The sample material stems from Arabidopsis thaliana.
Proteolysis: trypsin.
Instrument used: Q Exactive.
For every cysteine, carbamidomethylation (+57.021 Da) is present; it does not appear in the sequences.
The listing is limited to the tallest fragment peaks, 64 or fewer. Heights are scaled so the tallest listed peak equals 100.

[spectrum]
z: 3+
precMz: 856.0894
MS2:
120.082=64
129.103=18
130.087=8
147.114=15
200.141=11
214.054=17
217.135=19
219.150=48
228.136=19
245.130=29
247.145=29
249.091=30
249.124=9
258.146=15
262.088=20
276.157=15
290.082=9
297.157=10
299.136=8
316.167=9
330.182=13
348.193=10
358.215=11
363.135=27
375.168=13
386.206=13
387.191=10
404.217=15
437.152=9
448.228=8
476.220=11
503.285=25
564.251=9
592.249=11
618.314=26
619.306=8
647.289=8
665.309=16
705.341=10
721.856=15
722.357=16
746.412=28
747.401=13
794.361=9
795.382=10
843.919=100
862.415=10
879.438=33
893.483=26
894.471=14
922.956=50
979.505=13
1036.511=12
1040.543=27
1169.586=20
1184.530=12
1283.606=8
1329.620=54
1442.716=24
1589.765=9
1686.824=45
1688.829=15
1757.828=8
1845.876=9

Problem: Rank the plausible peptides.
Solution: VFTM[+15.9949]NLSAPFICEFFKDVQEK [near certain]

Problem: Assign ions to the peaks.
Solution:
ion	m/z
F immonium	120.082
y1-H2O	129.103
y1-NH3	130.087
y1	147.114
NL-CO internal	200.141
PF-CO internal	217.135
a2	219.150
NL internal	228.136
PF internal	245.130
b2	247.145
TM[+15.9949] internal	249.091
FT internal	249.124
y2-H2O	258.146
M[+15.9949]N internal	262.088
y2	276.157
CE internal	290.082
APF internal	316.167
b3-H2O	330.182
b3	348.193
PFI internal	358.215
TM[+15.9949]N internal	363.135
y3-H2O	386.206
y3-NH3	387.191
y3	404.217
CEF internal	437.152
TM[+15.9949]NL internal	476.220
y4	503.285
b5-NH3	592.249
y5	618.314
PFICE internal	647.289
y10(2+)	665.309
b6-NH3	705.341
y11(2+)	721.856
b6	722.357
y6	746.412
PFICEF internal	794.361
y12(2+)	795.382
y13(2+)	843.919
b8-H2O	862.415
y14(2+)	879.438
y7	893.483
y15(2+)	922.956
y16(2+)	979.505
y17(2+)	1036.511
y8	1040.543
y9	1169.586
y10	1329.620
y11	1442.716
y12	1589.765
y13	1686.824

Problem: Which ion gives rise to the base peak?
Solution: Assignment for m/z 843.919: y13(2+), i.e. the last 13 residues (PFICEFFKDVQEK), charge 2+.

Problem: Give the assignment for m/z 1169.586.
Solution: m/z 1169.586: y9, the last 9 residues (EFFKDVQEK), charge 1+.